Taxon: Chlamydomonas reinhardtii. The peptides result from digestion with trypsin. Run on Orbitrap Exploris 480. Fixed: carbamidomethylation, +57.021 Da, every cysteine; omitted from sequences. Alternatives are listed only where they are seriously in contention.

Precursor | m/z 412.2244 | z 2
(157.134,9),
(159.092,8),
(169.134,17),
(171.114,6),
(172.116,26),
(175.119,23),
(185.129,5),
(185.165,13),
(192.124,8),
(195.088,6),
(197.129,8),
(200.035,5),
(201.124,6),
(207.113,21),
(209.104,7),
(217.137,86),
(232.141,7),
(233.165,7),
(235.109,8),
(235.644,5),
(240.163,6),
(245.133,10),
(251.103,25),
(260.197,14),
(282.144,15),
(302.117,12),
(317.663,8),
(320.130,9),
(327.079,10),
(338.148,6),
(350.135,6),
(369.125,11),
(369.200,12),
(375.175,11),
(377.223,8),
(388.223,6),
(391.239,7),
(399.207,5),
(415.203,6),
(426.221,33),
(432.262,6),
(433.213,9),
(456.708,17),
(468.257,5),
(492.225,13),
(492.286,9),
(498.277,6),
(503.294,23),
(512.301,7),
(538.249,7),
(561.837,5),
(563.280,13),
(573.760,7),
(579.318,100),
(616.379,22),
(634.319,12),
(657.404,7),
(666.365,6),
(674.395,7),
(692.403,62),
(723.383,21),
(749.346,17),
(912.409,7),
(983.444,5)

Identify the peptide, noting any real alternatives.
MLSTMLK 98%

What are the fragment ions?
a2 = 217.137 | b2 = 245.133 | y2 = 260.197 | int(STM-H2O) = 302.117 | int(STM) = 320.130 | y3 = 391.239 | b4-H2O = 415.203 | b4 = 433.213 | y4 = 492.286 | y5 = 579.318 | y6-H2O = 674.395 | y6 = 692.403
Apparently also in the isolation window: LGMPVYAYDAHGHGR (4+, m/z 411.70): b2 = 171.114 | y1 = 175.119 | y2 = 232.141 | y3 = 369.200 | b4 = 399.207 | y4 = 426.221 | b5 = 498.277 | y5 = 563.280 | y6 = 634.319 | y7 = 749.346 | y8 = 912.409 | y9 = 983.444